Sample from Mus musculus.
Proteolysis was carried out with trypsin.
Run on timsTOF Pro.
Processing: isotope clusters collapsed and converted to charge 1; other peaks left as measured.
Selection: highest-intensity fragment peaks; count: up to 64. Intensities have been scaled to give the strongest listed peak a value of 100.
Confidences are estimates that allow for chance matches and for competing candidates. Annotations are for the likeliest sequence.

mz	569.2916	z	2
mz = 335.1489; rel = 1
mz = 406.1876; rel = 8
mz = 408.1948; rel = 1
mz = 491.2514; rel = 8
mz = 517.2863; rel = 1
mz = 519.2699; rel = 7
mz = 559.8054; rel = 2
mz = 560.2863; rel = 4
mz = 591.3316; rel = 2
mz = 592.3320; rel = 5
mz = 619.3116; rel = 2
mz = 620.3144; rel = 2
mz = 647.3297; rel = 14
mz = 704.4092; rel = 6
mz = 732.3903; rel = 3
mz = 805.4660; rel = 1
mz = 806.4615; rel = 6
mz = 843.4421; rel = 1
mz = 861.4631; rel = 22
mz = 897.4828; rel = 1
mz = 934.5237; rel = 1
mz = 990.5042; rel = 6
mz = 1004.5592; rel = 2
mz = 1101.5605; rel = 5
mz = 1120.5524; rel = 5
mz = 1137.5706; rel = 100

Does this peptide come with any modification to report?
Yes, it has hydroxyisobutyrylation on K3 and carbamidomethylation on C7.

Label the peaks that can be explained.
335.1489 y2+
406.1876 y3+
491.2514 b3+
519.2699 y4+
560.2863 precursor-H2O++
619.3116 b4+
647.3297 y5+
732.3903 b5+
861.4631 y6+
990.5042 y7+
1137.5706 precursor+

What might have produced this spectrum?
FEK[hydroxyisobutyryl]QLAC[Carbamidomethyl]R [probable]

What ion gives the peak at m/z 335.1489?
The signal at m/z 335.1489 corresponds to y2+, namely the last 2 residues (CR), charge 1+.